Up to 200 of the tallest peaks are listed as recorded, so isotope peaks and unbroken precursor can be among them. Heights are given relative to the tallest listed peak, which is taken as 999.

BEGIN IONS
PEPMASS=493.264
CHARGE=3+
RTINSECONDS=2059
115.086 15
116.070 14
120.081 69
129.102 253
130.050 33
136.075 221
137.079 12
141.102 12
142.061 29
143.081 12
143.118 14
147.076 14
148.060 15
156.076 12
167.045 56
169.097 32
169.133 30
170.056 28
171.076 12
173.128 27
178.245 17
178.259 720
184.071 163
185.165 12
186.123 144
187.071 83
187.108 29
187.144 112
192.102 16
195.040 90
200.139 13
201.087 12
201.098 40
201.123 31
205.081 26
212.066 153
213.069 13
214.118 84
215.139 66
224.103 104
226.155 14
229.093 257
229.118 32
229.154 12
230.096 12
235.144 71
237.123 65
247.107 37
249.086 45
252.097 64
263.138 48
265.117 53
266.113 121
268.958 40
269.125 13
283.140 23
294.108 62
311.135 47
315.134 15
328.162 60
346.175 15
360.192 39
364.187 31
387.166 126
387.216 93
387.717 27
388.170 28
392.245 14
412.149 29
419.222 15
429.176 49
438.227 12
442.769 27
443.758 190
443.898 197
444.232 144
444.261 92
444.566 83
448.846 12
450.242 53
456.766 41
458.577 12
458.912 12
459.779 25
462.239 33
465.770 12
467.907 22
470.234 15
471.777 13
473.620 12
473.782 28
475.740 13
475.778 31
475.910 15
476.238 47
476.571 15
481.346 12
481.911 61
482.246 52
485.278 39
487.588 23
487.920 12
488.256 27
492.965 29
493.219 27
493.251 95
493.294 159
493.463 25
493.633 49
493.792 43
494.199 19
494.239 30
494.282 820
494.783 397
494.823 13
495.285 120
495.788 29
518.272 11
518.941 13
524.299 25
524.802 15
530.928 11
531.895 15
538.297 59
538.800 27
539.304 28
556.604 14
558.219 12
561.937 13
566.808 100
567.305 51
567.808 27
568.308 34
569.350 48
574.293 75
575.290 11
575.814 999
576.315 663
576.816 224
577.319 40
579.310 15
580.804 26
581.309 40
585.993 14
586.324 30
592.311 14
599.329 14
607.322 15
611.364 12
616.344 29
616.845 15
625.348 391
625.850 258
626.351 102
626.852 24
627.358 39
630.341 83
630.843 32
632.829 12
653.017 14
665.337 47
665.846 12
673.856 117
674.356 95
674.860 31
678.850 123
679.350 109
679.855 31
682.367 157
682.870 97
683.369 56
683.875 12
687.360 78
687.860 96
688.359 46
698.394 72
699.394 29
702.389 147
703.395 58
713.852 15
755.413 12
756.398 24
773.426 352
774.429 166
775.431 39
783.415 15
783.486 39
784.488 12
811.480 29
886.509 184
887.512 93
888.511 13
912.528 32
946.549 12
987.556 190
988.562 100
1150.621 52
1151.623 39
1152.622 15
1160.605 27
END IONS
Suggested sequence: NNVYTIAKRNVEG
Estimated probability: 99%
Other possibilities: none close
Intensity explained: 51% | Cleavages seen: 9 of 12 | Source protein: AP-2 complex subunit beta (AP2B1, P63010) | Position in protein: 871-883 | Protein's organism: Homo sapiens | Observed mass: 1476.770 Da
Fragment ions:
205.081  y_2 +EG
574.293  y_5 +RNV
702.389  y_6 +K
773.426  y_7 +A
387.216  y_7 2+
886.509  y_8 +I
443.758  y_8 2+
987.556  y_9 +T
1150.621  y_10 +Y
575.814  y_10 2+
625.348  y_11 2+ +V
682.367  y_12 2+ +N
229.093  b_2 +NN
328.162  b_3 +V
187.071  y_2-H2O
755.413  y_7-H2O
756.398  y_7-NH3
485.278  y_9-H2O 2+
566.808  y_10-H2O 2+
616.344  y_11-H2O 2+
673.856  y_12-NH3 2+
212.066  b_2-NH3
311.135  b_3-NH3
579.310  b_10-NH3 2+
201.098  a_2
487.588  precursor-NH3 3+
186.123  NV-CO internal
187.144  TI-CO internal
200.139  AK internal
201.123  VE-CO internal
214.118  NV internal
215.139  TI internal
229.118  VE internal
235.144  VY-CO internal
237.123  YT-CO internal
247.107  YT-H2O internal
263.138  VY internal
265.117  YT internal
346.175  VYT-H2O internal
364.187  VYT internal
136.075  immonium Y
137.079  immonium Y isotope
213.069  b_2-NH3 isotope
230.096  b_2 isotope
387.717  y_7 2+ isotope
444.261  y_8 2+ isotope
487.920  precursor-NH3 3+ isotope
567.305  y_10-H2O 2+ isotope
567.808  y_10-H2O 2+ 2nd isotope
568.308  y_10-H2O 2+ 3rd isotope
576.315  y_10 2+ isotope
576.816  y_10 2+ 2nd isotope
577.319  y_10 2+ 3rd isotope
616.845  y_11-H2O 2+ isotope
625.850  y_11 2+ isotope
626.351  y_11 2+ 2nd isotope
626.852  y_11 2+ 3rd isotope
674.356  y_12-NH3 2+ isotope
674.860  y_12-NH3 2+ 2nd isotope
682.870  y_12 2+ isotope
683.369  y_12 2+ 2nd isotope
683.875  y_12 2+ 3rd isotope
703.395  y_6 isotope
774.429  y_7 isotope
775.431  y_7 2nd isotope
887.512  y_8 isotope
888.511  y_8 2nd isotope
988.562  y_9 isotope
1151.623  y_10 isotope
1152.622  y_10 2nd isotope

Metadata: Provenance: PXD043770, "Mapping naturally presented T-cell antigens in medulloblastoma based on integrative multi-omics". Origin (species): Homo sapiens. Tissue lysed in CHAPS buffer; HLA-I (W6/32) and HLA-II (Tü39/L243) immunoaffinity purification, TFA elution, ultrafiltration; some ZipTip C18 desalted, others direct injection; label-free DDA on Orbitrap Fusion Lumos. Sample conditions: material: brain tumor tissue; clinical group: medulloblastoma; extract: HLA class II immunoprecipitation (Tü39 and L243). Peptides analyzed as is, no protease digest. Spectra were recorded on Orbitrap Fusion Lumos using HCD fragmentation.